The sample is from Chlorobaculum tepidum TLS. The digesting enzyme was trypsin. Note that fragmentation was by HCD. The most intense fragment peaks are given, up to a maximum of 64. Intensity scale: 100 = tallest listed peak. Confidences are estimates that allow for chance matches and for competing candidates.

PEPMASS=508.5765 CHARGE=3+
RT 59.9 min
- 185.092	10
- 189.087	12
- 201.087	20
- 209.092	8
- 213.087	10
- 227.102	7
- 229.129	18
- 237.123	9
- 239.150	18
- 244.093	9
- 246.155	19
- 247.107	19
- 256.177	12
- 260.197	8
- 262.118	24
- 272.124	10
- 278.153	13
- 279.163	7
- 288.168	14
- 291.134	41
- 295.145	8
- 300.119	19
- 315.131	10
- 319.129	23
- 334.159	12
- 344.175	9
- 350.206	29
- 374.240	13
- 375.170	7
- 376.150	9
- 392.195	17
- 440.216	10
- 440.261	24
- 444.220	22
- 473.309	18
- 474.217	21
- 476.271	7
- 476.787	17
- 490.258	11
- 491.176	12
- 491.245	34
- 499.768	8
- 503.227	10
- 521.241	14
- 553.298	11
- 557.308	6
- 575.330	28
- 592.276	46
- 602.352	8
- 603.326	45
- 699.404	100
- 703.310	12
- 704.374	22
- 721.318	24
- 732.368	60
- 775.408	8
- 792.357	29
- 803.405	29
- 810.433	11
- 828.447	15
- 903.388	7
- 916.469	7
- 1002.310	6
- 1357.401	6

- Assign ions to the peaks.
  278.153: y2+ +MK
392.195: y3+ +N
521.241: y4+ +E
592.276: y5+ +A
721.318: y6+ +E
792.357: y7+ +A
256.177: b2+ +VR
440.261: b4+ +PS
603.326: b5+ +Y
732.368: b6+ +E
803.405: b7+ +A
375.170: y3-NH3+
503.227: y4-H2O+
703.310: y6-H2O+
903.388: y8-H2O+
239.150: b2-NH3+
575.330: a5+
704.374: a6+
775.408: a7+
272.124: AEA internal
315.131: AEN internal

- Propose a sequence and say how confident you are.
    VRPSYEAEAENMK, 0.99
Likely also present: STEPEVNLK, 2+, precursor 508.77. Ions: b2+ 189.087, y2+ 260.197, y3+ 374.240, y4+ 473.309, y5+ 602.352, y6+ 699.404, y7+ 828.447